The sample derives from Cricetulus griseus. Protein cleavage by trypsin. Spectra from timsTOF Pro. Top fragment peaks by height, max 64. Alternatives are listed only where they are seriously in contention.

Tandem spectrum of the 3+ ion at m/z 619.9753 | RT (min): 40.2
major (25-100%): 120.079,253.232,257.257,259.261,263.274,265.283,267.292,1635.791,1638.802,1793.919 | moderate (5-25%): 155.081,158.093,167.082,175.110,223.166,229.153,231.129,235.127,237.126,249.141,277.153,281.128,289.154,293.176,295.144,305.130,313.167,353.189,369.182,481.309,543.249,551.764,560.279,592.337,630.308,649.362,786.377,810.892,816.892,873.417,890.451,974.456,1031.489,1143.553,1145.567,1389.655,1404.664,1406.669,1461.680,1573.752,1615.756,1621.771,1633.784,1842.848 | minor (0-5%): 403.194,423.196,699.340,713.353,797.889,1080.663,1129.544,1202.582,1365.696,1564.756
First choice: (tmtpro)-M(ox)FGGPGTSSRPSSNR
Match probability: 90%
Mods: a TMTpro tag on the N-terminus and oxidation on M1
Chemical formula: C70[13C]7H125N23[15N]2O26S
Calculated mass: 1856.9124 Da
Mass error: -4.5 ppm
Explained intensity: 18%
Bond coverage: 6 of 14
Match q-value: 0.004
Source protein: Vimentin (Vim, G3HHR3)
Residues: 14-28
Observed mass: 1856.904 Da
Explained peaks: 120.079 -> F immonium | 560.279 -> y5 | 1406.669 -> y14 | 1145.567 -> y11 | 873.417 -> y8-NH3 | 158.093 -> y1-NH3 | 649.362 -> b4-CH4SO | 630.308 -> y13 2+ | 890.451 -> y8 | 543.249 -> y5-NH3 | 786.377 -> y7-NH3 | 974.456 -> y9-NH3 | 1389.655 -> y14-NH3 | 1031.489 -> y10-NH3 | 592.337 -> b3-CH4SO | 1202.582 -> y12 | 699.340 -> y6-NH3 | 713.353 -> b4